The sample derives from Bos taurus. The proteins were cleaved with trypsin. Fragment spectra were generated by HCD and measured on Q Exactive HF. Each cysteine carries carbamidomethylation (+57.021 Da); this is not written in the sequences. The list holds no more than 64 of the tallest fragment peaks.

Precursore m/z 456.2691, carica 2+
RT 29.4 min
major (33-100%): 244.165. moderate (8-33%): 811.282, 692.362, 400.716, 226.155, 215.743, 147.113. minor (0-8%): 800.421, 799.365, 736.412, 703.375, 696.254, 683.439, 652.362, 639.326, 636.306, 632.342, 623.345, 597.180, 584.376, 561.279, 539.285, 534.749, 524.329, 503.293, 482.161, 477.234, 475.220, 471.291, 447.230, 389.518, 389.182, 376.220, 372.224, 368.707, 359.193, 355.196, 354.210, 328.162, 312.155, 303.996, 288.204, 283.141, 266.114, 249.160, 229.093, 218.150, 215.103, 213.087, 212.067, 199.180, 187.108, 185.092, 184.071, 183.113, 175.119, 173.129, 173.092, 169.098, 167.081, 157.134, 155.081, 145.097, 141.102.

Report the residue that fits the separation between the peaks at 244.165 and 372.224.
It works out to 128.059, which fits glutamine (Q) (residue mass 128.059).

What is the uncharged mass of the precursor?
910.524 Da, which is the difference m/z − 1.00728 multiplied by 2.

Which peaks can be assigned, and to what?
y1 147.113; y2 244.165; y3 372.224; y4 471.291; y5 584.376; y6 683.439; b2 229.093; b3 328.162; y2-H2O 226.155; y3-NH3 355.196; b2-NH3 212.067

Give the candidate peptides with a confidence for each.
{"NNVLVQPK": "almost certain, 99%"}

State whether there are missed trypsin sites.
There are none.

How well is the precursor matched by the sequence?
Expected m/z 456.2691; deviation 0.0 ppm.

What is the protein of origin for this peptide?
Small G protein signaling modulator 2 (SGSM2, A0AAA9S980), residues 268 to 275.